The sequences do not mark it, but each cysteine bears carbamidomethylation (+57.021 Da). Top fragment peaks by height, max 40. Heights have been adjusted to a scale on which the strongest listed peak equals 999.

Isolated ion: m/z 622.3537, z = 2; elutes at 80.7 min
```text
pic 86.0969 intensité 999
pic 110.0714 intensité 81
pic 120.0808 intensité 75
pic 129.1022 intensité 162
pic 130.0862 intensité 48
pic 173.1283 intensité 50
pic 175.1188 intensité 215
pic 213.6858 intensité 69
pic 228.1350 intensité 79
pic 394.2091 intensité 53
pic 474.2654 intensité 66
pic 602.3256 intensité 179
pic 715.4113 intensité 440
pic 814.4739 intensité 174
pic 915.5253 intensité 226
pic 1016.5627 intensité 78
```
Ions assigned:
* 86.0969 = imm L/I
* 175.1188 = y1
* 228.1350 = b3
* 474.2654 = y4
* 602.3256 = y5
* 715.4113 = y6
* 814.4739 = y7
* 915.5253 = y8
* 1016.5627 = y9
Proposed peptide: GGLTTVIQAVER (high, 99%)
PTMs: none
Elemental formula: C53H94N16O18
Intensity explained: 82%
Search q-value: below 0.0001
Observed mass: 1242.693 Da

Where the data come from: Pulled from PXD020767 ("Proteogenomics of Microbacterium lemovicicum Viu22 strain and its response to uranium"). Organism of origin: Microbacterium sp. LEw-1055. Experimental condition: strain: Viu22. Cleavage enzyme: trypsin. Spectra from Q Exactive HF.